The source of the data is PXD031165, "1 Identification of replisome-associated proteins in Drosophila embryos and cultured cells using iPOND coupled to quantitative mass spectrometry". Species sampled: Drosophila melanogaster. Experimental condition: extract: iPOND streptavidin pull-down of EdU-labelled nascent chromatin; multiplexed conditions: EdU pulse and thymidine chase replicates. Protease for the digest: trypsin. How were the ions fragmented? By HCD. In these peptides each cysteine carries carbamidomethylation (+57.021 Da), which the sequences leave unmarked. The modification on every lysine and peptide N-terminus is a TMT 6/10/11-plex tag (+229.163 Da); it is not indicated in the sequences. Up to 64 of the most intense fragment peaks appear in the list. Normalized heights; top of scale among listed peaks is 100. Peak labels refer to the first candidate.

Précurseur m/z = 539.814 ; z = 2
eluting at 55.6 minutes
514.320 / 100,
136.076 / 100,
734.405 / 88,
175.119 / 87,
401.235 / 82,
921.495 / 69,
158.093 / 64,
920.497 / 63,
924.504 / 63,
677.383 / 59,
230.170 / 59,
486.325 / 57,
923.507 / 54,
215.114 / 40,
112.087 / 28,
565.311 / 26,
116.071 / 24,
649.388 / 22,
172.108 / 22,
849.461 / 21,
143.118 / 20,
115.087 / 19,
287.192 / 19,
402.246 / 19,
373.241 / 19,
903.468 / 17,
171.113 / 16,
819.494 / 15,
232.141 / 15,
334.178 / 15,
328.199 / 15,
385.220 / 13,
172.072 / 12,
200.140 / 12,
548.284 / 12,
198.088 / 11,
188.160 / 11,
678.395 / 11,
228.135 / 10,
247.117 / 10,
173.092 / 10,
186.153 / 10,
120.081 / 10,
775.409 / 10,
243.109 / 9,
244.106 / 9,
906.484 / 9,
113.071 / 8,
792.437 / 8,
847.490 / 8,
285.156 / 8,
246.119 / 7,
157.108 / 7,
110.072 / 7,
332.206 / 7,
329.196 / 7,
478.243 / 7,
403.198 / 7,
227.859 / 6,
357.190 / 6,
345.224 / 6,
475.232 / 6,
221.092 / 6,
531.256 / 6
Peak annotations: 112.087 (immonium R-NH3) | 136.076 (immonium Y) | 143.118 (GL-CO internal) | 157.108 (y1-H2O) | 158.093 (y1-NH3) | 171.113 (GL internal) | 175.119 (y1) | 200.140 (NL-CO internal) | 215.114 (y2-NH3) | 221.092 (YG internal) | 228.135 (NL internal) | 230.170 (tag ion) | 232.141 (y2) | 287.192 (b1) | 328.199 (y3-NH3) | 334.178 (LYG internal) | 345.224 (y3) | 373.241 (a2) | 385.220 (y4-NH3) | 401.235 (b2) | 402.246 (y4) | 486.325 (a3) | 514.320 (b3) | 548.284 (y5-NH3) | 565.311 (y5) | 649.388 (a4) | 677.383 (b4) | 678.395 (y6) | 734.405 (b5) | 775.409 (y7-NH3) | 792.437 (y7) | 819.494 (a6) | 847.490 (b6)
Top hit: GNLYGLGR
Estimated probability: 0.99
Calculated monoisotopic mass: 1077.6134 Da
Bonds covered: 7 of 7
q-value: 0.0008
Neutral mass: 1077.613 Da
Specificity: one end was not made by the enzyme